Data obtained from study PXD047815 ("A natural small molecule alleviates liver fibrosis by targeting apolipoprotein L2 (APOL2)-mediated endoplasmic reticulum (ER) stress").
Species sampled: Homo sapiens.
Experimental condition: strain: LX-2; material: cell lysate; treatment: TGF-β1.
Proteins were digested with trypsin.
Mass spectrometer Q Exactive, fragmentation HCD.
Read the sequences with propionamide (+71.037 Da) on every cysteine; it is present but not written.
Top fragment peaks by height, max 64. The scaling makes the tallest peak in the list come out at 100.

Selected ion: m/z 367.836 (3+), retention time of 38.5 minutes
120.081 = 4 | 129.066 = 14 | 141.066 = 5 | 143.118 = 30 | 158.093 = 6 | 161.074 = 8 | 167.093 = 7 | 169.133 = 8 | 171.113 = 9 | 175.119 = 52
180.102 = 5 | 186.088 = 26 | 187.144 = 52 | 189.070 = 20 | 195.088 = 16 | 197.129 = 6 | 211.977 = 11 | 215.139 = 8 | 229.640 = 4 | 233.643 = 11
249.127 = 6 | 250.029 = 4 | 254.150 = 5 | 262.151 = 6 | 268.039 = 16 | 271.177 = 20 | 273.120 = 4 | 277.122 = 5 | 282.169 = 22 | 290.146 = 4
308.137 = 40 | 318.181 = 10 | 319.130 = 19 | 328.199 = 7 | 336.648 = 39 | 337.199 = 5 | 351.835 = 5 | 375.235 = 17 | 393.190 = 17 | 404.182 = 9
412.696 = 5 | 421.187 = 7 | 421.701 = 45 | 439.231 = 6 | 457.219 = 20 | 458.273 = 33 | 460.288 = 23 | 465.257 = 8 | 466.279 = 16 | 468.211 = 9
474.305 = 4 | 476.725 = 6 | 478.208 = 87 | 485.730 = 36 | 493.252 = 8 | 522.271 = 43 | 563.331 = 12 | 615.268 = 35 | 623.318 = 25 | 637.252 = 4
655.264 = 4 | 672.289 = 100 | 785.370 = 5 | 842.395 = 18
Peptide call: MGAGLGHGMDR, confident
Modifications: none | Calculated mass: 1100.4855 Da | Intensity explained: 59% | Source protein: Heterogeneous nuclear ribonucleoprotein M (HNRNPM, P52272) | Protein positions: 419-429 | Observed mass: 1100.486 Da | Order not shown by the fragments: none
Peak labels: 129.066 = internal-GA | 143.118 = internal-GL-CO | 158.093 = y(1)-NH3 | 161.074 = a(2) | 167.093 = internal-GH-CO | 171.113 = internal-GL | 175.119 = y(1) | 186.088 = internal-GAG | 189.070 = b(2) | 195.088 = internal-GH | 273.120 = y(2)-NH3 | 290.146 = y(2) | 308.137 = y(5)++ | 336.648 = y(6)++ | 393.190 = y(7)++ | 412.696 = y(8)-H2O++ | 421.187 = y(3) | 421.701 = y(8)++ | 457.219 = y(9)++ | 476.725 = y(10)-H2O++ | 478.208 = y(4) | 485.730 = y(10)++ | 615.268 = y(5) | 655.264 = y(6)-NH3 | 672.289 = y(6) | 785.370 = y(7) | 842.395 = y(8)